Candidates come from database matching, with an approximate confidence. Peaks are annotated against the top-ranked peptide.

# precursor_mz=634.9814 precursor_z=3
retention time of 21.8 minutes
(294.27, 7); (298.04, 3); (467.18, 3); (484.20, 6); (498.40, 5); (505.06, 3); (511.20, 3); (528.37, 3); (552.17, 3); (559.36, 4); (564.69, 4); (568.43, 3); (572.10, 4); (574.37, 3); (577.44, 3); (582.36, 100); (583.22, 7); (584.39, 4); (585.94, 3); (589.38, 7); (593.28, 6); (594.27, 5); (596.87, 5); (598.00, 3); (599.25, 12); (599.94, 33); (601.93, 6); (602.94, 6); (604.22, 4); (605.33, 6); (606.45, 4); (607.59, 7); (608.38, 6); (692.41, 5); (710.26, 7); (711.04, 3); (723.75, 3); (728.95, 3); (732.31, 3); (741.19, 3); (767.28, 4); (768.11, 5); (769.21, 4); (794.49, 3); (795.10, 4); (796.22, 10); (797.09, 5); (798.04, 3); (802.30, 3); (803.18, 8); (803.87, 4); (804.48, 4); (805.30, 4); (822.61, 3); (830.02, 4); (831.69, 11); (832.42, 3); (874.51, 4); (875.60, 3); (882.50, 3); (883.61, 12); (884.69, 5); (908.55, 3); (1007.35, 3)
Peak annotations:
- 294.27: y2 +IR(+6)
- 692.41: y5 +HK(+4)E
- 908.55: y7 +SE
- 883.61: y14(2+)
- 298.04: b2 +HC(cam)
- 484.20: b4 +AD
- 796.22: b13-18(2+)
Peptide matches:
1. HC(cam)ADHFLNSEHK(+4)EIR(+6), confident
Elemental formula: C74[13C]6H117[2H]4N27O25S
Precursor mass error: +1.2 ppm
Bond coverage: 6 of 14
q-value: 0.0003
Measured neutral mass: 1901.922 Da

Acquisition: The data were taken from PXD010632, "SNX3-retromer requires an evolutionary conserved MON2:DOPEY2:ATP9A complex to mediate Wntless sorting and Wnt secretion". The analysed material came from Homo sapiens. The study identifies interaction partners of the retromer-associated sorting nexin SNX3 in human cells to understand how SNX3-retromer sorts the Wnt chaperone Wntless. GFP, GFP-SNX3 and GFP-SNX12 expressing RPE-1 cells were SILAC-labelled, immunoisolated with GFP traps, pooled and analysed together in one multiplexed LC-MS/MS dataset. Proteolysis: trypsin. Acquisition: CID on LTQ Orbitrap Velos. MS2 resolution: low (0.5 m/z tolerance).